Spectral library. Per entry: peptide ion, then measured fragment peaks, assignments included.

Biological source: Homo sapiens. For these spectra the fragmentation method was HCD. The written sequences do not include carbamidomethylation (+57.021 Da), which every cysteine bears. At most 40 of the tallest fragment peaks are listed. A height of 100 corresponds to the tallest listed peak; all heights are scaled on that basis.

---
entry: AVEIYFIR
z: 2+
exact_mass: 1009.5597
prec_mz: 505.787
ions:
  - [120.0805, 5, "imm(F)"]
  - [136.0755, 10, "imm(Y)"]
  - [143.1176, 63, "a2"]
  - [171.1124, 39, "b2"]
  - [175.1185, 13, "y1"]
  - [183.1118, 2]
  - [197.1280, 5]
  - [199.1796, 2]
  - [201.1231, 6, "int(VE-CO)"]
  - [215.1389, 7, "int(EI-CO)"]
  - [229.1178, 4, "int(VE)"]
  - [233.1633, 2]
  - [243.1326, 3, "int(EI)"]
  - [271.1754, 4, "y2-NH3"]
  - [283.1434, 2, "int(YF-CO)"]
  - [288.2019, 11, "y2"]
  - [299.0605, 3]
  - [299.6701, 5, "y4²⁺"]
  - [300.1546, 18, "b3"]
  - [301.0596, 4]
  - [311.1368, 2, "int(YF)"]
  - [388.1864, 4]
  - [417.0348, 2]
  - [418.2420, 4, "y3-NH3"]
  - [418.9927, 3]
  - [424.2207, 2, "int(IYF)"]
  - [435.2702, 22, "y3"]
  - [458.2326, 10]
  - [464.9573, 2]
  - [488.2318, 4]
  - [531.7665, 4]
  - [581.3075, 3, "y4-NH3"]
  - [598.3332, 54, "y4"]
  - [711.4163, 39, "y5"]
  - [747.3678, 2]
  - [818.4008, 2]
  - [822.4476, 11, "y6-H2O"]
  - [840.4584, 100, "y6"]
  - [915.4601, 5]
  - [939.5274, 3, "y7"]
Estimated confidence: 99%

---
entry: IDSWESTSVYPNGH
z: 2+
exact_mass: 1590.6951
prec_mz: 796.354
ions:
  - [110.0709, 4, "imm(H)"]
  - [126.8051, 3]
  - [136.0750, 3, "imm(Y)"]
  - [142.5246, 3]
  - [156.0761, 17, "y1"]
  - [159.0908, 21, "imm(W)"]
  - [194.7088, 3]
  - [201.1217, 4, "a2"]
  - [204.8527, 3]
  - [207.3719, 4]
  - [213.0971, 5, "y2"]
  - [229.1171, 18, "b2"]
  - [246.1223, 10, "int(SW-CO)"]
  - [263.1064, 3]
  - [274.1168, 17, "int(SW)"]
  - [277.8110, 3]
  - [291.6500, 4]
  - [295.4478, 4]
  - [316.1497, 6, "b3"]
  - [316.3718, 4]
  - [327.1417, 5, "y3"]
  - [403.1629, 6]
  - [406.1805, 19, "y4-H2O"]
  - [407.1659, 8, "y4-NH3"]
  - [424.1919, 100, "y4"]
  - [474.2307, 7, "int(VYPN)"]
  - [484.2143, 5, "b4-H2O"]
  - [496.9872, 6]
  - [504.9786, 5]
  - [521.2874, 4]
  - [575.3706, 5]
  - [582.2699, 18]
  - [587.2583, 40, "y5"]
  - [696.3552, 25]
  - [706.5968, 8]
  - [773.3520, 23, "y7"]
  - [874.4050, 7, "y8"]
  - [925.4008, 7]
  - [961.4322, 27, "y9"]
  - [1090.4761, 21, "y10"]
Estimated confidence: 99%

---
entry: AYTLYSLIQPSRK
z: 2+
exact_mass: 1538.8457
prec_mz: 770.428
ions:
  - [110.0714, 8]
  - [120.0807, 17]
  - [129.1020, 36, "y1-H2O"]
  - [130.0863, 8, "y1-NH3"]
  - [136.0754, 50, "imm(Y)"]
  - [141.1018, 19]
  - [147.1124, 16, "y1"]
  - [169.0967, 22]
  - [187.1431, 8]
  - [201.1228, 9, "int(SL)"]
  - [213.0866, 18]
  - [231.0974, 35]
  - [241.0808, 18]
  - [259.0913, 16]
  - [318.1427, 8, "b3-H2O"]
  - [338.1342, 23]
  - [346.1742, 18]
  - [359.2008, 8]
  - [409.1695, 8]
  - [433.2053, 8]
  - [459.2583, 10]
  - [487.2993, 100, "y4"]
  - [546.3051, 48, "y9²⁺"]
  - [546.6400, 23]
  - [546.9723, 15]
  - [615.3569, 59, "y5"]
  - [653.3777, 9, "y11²⁺"]
  - [653.8796, 9, "y11²⁺ 13C"]
  - [728.4363, 33, "y6"]
  - [734.9071, 26, "y12²⁺"]
  - [768.4280, 9]
  - [800.4636, 9]
  - [818.9536, 40]
  - [841.5225, 8, "y7"]
  - [928.5539, 61, "y8"]
  - [948.5052, 10]
  - [963.5109, 8]
  - [1091.6143, 48, "y9"]
  - [1205.7148, 9]
  - [1305.7579, 17, "y11"]
Estimated confidence: 99%

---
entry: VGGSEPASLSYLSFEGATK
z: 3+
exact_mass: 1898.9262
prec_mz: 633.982
ions:
  - [120.0804, 13, "imm(F)"]
  - [129.1018, 15, "a2"]
  - [136.0754, 61, "imm(Y)"]
  - [147.1122, 10, "y1"]
  - [223.1060, 13]
  - [243.1328, 5]
  - [248.1603, 5, "y2"]
  - [255.0180, 6]
  - [274.0133, 6]
  - [284.0077, 13]
  - [348.1216, 6]
  - [376.2180, 28, "y4"]
  - [429.9750, 5]
  - [430.1932, 10, "b5"]
  - [434.2091, 15]
  - [454.9810, 6]
  - [496.9892, 6]
  - [505.2613, 23, "y5"]
  - [598.2820, 6, "b7"]
  - [652.3247, 31, "y6"]
  - [667.3018, 15, "b8-H2O"]
  - [672.4000, 21]
  - [685.3105, 6, "b8"]
  - [706.8884, 5]
  - [739.3596, 100, "y7"]
  - [794.4390, 7]
  - [794.9426, 12]
  - [800.4510, 5]
  - [821.4502, 23]
  - [849.4079, 6]
  - [852.4424, 48, "y8"]
  - [867.4107, 16, "b10-H2O"]
  - [868.4327, 10]
  - [876.4697, 5]
  - [885.4285, 5, "b10"]
  - [913.5427, 10]
  - [1015.5040, 17, "y9"]
  - [1030.4740, 12, "b11-H2O"]
  - [1048.4869, 5, "b11"]
  - [1102.5309, 13, "y10"]
Estimated confidence: 99%

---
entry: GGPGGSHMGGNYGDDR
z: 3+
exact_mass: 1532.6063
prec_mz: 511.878
ions:
  - [110.0714, 7, "imm(H)"]
  - [111.0443, 49]
  - [127.0865, 7]
  - [129.0547, 78]
  - [136.0754, 13, "imm(Y)"]
  - [147.0649, 31]
  - [175.1186, 32, "y1"]
  - [190.0984, 6]
  - [204.6035, 11]
  - [212.1030, 8, "b3"]
  - [217.1058, 7]
  - [218.6005, 9]
  - [225.1091, 18]
  - [230.9161, 6]
  - [290.1455, 72, "y2"]
  - [308.9720, 13]
  - [311.2568, 15]
  - [398.1615, 9, "b10²⁺"]
  - [436.1917, 36, "int(PGGSH)"]
  - [437.2011, 9]
  - [462.1917, 37, "y4"]
  - [468.1882, 18]
  - [468.5194, 36]
  - [473.8606, 87, "y14³⁺"]
  - [474.1960, 100, "y14³⁺ 13C"]
  - [484.9433, 92]
  - [499.7534, 37]
  - [500.0046, 72]
  - [507.0170, 9]
  - [625.2543, 10, "y5"]
  - [633.7581, 10]
  - [654.2498, 9]
  - [661.7657, 60, "y13²⁺"]
  - [662.2647, 88, "y13²⁺ 13C"]
  - [710.7852, 18]
  - [796.3113, 14, "y7"]
  - [853.3452, 65, "y8"]
  - [894.5233, 9]
  - [984.3809, 16, "y9"]
  - [1118.9399, 13]
Estimated confidence: 99%